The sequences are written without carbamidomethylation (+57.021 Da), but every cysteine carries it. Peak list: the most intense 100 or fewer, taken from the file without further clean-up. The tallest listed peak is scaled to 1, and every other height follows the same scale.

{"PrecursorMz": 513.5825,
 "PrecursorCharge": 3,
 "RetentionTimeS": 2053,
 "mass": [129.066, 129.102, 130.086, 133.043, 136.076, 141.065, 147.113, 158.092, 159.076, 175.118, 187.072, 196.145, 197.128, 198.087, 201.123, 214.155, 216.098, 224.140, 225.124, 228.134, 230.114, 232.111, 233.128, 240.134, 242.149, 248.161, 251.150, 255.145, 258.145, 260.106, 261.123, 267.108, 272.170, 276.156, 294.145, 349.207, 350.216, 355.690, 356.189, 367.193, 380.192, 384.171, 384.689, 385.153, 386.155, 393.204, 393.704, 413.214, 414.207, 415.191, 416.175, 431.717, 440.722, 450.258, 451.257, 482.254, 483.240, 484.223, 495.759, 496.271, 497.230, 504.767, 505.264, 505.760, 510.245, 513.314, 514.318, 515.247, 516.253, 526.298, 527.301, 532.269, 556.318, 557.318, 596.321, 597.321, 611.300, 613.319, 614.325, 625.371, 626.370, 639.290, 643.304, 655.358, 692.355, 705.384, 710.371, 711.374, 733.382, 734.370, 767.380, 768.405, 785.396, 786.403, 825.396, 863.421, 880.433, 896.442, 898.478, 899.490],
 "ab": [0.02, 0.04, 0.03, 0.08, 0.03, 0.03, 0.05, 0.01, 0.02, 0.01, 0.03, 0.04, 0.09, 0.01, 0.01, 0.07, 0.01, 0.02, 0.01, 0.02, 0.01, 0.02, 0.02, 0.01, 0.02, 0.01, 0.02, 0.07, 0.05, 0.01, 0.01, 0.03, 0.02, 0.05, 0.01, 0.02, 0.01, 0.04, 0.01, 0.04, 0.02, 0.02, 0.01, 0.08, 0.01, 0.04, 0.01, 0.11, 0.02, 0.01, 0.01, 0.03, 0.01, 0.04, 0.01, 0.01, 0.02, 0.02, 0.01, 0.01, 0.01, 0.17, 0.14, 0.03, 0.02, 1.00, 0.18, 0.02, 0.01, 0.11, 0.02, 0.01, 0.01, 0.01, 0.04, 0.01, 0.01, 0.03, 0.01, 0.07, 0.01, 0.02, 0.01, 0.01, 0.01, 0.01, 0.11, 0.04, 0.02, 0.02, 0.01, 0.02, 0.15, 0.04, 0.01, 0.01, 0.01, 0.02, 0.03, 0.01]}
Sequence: ADINTQADPYTTTK (almost certain, 99%)
Mods: none | Mass error: -0.2 ppm | From protein: SLAM family member 5 (CD84, Q9UIB8) | Protein positions: 109-122 | Species: Homo sapiens | Order not shown by the fragments: A1-D2, I3-T5
Fragment ions:
y(1)-H2O	129.102
y(1)-NH3	130.086
imm. Y	136.076
y(1)	147.113
a(2)	159.076
b(2)	187.072
y(2)	248.161
y(3)	349.207
y(6)²⁺	355.690
y(6)²⁺ iso1	356.189
y(4)	450.258
y(4) iso1	451.257
b(5)-H2O	497.230
b(5)	515.247
b(5) iso1	516.253
y(5)	613.319
y(5) iso1	614.325
b(6)	643.304
y(6)-H2O	692.355
y(6)	710.371
y(6) iso1	711.374
y(7)	825.396
y(8)	896.442

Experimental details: The sample was taken from Homo sapiens. Conditions of this sample: material: L-PRF conditioned medium; extract: conditioned medium, 3 kDa ultrafiltration. The peptides result from digestion with trypsin. Spectra from LTQ Orbitrap Elite, fragmentation method HCD.